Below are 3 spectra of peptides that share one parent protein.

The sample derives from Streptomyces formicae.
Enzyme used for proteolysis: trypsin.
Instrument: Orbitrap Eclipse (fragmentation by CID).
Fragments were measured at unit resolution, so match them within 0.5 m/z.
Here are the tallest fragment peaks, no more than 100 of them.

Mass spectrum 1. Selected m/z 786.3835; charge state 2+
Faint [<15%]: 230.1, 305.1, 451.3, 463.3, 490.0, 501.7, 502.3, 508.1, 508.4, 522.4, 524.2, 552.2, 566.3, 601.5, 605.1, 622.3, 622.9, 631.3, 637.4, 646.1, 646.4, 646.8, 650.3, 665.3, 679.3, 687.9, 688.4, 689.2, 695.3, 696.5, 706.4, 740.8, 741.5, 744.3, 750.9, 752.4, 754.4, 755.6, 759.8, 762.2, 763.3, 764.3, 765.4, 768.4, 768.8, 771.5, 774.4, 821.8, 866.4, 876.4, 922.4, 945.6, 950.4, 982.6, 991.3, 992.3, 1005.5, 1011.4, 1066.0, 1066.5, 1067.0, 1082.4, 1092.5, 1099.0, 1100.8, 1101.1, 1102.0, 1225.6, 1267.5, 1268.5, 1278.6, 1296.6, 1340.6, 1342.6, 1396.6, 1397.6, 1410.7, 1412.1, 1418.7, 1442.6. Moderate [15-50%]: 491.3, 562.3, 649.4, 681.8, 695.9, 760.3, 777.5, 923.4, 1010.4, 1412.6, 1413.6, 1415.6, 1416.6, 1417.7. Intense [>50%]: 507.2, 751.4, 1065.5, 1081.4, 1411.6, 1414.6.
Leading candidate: [+304.2071]-WASGPFDC[+57.0215]ATR (99%)
Ion assignments: 507.2 y4 | 622.3 y5 | 866.4 y7 | 923.4 y8 | 1010.4 y9 | 1081.4 y10 | 491.3 b1 | 562.3 b2 | 649.4 b3 | 706.4 b4 | 950.4 b6 | 1065.5 b7 | 1225.6 b8 | 1296.6 b9 | 1397.6 b10 | 992.3 y9-H2O | 631.3 b3-H2O | 688.4 b4-H2O | 1278.6 b9-H2O | 463.3 a1 | 777.5 precursor-H2O++ | 508.1 y4 isotope | 650.3 b3 isotope | 1011.4 y9 isotope | 1082.4 y10 isotope

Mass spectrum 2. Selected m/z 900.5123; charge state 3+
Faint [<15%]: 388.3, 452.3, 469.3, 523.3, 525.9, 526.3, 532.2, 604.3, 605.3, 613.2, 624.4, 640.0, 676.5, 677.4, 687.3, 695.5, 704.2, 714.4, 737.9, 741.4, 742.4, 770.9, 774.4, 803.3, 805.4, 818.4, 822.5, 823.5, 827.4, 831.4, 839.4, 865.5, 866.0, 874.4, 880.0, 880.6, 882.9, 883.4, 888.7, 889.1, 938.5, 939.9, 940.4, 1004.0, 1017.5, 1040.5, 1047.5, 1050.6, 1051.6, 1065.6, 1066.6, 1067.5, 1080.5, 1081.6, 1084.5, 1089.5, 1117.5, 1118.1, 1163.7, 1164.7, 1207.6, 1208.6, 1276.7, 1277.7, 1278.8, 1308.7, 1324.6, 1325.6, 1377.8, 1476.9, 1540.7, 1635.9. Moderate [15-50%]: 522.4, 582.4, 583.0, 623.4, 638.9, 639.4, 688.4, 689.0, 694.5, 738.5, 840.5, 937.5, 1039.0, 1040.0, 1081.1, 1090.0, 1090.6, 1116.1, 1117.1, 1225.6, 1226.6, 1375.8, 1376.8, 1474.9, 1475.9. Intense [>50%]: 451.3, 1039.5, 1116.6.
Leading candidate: [+304.2071]-YC[+57.0215]LPVLLLVVC[+57.0215]QDQATAK[+304.2071] (99%)
Ion assignments: 451.3 y1 | 522.4 y2 | 623.4 y3 | 694.5 y4 | 822.5 y5 | 1065.6 y7 | 1225.6 y8 | 1324.6 y9 | 1116.6 y17++ | 741.4 b3 | 1050.6 b6 | 525.9 b6++ | 1163.7 b7 | 582.4 b7++ | 1276.7 b8 | 638.9 b8++ | 1375.8 b9 | 688.4 b9++ | 1474.9 b10 | 737.9 b10++ | 1039.5 b15++ | 1090.0 b16++ | 676.5 y4-H2O | 805.4 y5-NH3 | 1047.5 y7-H2O | 1207.6 y8-H2O | 1208.6 y8-NH3 | 1080.5 b16-H2O++ | 937.5 y6 or b5 | 452.3 y1 isotope | 523.3 y2 isotope | 624.4 y3 isotope | 695.5 y4 isotope | 742.4 b3 isotope | 823.5 y5 isotope | 1066.6 y7 isotope | 1226.6 y8 isotope | 1325.6 y9 isotope

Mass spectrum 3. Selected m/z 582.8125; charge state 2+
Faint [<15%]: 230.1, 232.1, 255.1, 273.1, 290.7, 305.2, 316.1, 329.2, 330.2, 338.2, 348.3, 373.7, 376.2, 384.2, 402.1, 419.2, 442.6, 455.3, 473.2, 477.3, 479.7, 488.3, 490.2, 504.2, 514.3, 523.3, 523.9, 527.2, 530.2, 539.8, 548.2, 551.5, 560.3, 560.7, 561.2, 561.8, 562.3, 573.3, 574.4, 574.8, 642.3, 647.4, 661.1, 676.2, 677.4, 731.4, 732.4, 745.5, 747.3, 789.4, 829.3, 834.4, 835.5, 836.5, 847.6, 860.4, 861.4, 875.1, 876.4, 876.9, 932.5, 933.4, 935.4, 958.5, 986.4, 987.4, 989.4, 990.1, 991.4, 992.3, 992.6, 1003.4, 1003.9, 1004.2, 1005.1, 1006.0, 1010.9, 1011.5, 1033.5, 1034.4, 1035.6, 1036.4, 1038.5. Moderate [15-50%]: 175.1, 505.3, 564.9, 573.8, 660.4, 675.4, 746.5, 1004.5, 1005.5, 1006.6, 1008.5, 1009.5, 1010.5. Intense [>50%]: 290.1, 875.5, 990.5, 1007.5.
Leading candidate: [+304.2071]-AEGIAEDR (99%)
Ion assignments: 175.1 y1 | 290.1 y2 | 419.2 y3 | 490.2 y4 | 660.4 y6 | 789.4 y7 | 376.2 b1 | 505.3 b2 | 562.3 b3 | 675.4 b4 | 746.5 b5 | 875.5 b6 | 990.5 b7 | 273.1 y2-NH3 | 473.2 y4-NH3 | 488.3 b2-NH3 | 348.3 a1 | 477.3 a2 | 647.4 a4 | 573.8 precursor-H2O++ | 747.3 b5 isotope | 876.4 b6 isotope | 991.4 b7 isotope

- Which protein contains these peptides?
  Transposase (putative) YhgA-like domain-containing protein (KY5_3642c, A0A291QA41).

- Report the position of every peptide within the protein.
  YCLPVLLLVVCQDQATAK (97-114), WASGPFDCATR (115-125), AEGIAEDR (248-255).

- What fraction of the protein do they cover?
  That is 37 of 319 residues, so 12%.